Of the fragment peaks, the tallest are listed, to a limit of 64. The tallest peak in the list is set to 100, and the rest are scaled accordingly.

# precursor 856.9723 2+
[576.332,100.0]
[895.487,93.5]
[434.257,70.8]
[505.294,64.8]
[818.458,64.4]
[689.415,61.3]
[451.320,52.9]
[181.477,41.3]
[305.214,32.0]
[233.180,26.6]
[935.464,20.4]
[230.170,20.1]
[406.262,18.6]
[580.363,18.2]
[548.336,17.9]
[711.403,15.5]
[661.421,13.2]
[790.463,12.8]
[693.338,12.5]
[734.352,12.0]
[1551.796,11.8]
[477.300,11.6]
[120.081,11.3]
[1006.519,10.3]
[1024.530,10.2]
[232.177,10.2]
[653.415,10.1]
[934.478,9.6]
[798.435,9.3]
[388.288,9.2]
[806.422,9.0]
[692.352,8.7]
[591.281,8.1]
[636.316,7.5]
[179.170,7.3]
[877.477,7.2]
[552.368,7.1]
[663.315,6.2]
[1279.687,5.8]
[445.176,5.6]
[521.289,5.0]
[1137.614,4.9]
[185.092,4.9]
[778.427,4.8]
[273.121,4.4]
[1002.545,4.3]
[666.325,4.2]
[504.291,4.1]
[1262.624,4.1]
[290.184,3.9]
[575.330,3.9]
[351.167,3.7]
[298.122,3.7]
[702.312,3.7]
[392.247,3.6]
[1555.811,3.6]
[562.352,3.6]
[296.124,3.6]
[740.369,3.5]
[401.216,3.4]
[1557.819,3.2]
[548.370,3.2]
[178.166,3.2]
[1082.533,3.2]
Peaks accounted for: 451.320 -> y1 +K[+304.2071], 580.363 -> y2 +E, 711.403 -> y3 +M, 798.435 -> y4 +S, 895.487 -> y5 +P, 1024.530 -> y6 +E, 1137.614 -> y7 +L, 1279.687 -> y9 +AA, 434.257 -> b1 +[+304.2071]-E, 505.294 -> b2 +A, 576.332 -> b3 +A, 689.415 -> b4 +L, 818.458 -> b5 +E, 1002.545 -> b7 +PS, 1262.624 -> b9 +ME, 562.352 -> y2-H2O, 877.477 -> y5-H2O, 1006.519 -> y6-H2O, 406.262 -> a1, 477.300 -> a2, 548.336 -> a3, 661.421 -> a4, 790.463 -> a5, 185.092 -> int. PS, 445.176 -> int. EPSM, 305.214 -> intact tag
Shortlist:
- [+304.2071]-EAALEPSMEK[+304.2071] [99%]
Formula: C62[13C]14H127N13[15N]4O24S
Calculated mass: 1711.9312 Da
Cleavages seen: 9 of 9
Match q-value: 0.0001
Measured neutral mass: 1711.930 Da
Stretches of unproven order: none

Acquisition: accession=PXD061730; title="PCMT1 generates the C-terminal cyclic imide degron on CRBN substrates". Species listed for the study: Homo sapiens and Mus musculus. Conditions of this sample: run type: fraction series; material: hippocampus; tmt channels: wild type and Crbn knockout mice (4 each); fraction: 14. The enzyme used for digestion was trypsin. The spectra come from Orbitrap Eclipse, and fragmentation was by HCD.